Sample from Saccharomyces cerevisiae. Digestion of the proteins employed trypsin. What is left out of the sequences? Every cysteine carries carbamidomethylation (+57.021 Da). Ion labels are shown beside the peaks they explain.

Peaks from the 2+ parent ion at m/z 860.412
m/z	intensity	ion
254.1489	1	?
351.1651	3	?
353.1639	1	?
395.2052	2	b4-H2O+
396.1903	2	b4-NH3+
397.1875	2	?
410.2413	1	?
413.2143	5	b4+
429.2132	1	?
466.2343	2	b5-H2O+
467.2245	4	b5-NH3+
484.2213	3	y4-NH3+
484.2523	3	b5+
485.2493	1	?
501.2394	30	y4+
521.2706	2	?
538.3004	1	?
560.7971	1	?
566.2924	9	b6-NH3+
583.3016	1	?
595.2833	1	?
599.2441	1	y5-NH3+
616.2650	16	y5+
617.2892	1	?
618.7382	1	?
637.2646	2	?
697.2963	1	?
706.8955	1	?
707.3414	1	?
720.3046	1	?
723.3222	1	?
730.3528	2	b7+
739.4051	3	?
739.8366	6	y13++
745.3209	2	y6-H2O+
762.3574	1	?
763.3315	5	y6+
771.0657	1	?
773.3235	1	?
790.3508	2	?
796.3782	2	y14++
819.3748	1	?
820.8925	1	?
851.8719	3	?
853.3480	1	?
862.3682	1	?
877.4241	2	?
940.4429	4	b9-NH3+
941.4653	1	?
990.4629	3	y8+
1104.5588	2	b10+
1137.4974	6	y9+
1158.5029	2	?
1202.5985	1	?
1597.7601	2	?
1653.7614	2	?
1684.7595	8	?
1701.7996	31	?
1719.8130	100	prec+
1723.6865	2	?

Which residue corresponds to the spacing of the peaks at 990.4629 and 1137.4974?
Between the peaks lies a gap of 147.0345, matching methionine (M) with oxidation, for which the residue mass is 147.0354.

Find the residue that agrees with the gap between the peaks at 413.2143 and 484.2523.
The gap amounts to 71.0380; the matching residue is alanine (A) at residue mass 71.0371.

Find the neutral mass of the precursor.
1718.809 Da; that is (m/z − 1.00728) times 2.

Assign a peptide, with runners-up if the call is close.
QLGNAVM[Oxidation]NLFDPNDR, almost certain

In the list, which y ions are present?
y4, y5, y6, y8, y9, y13 and y14.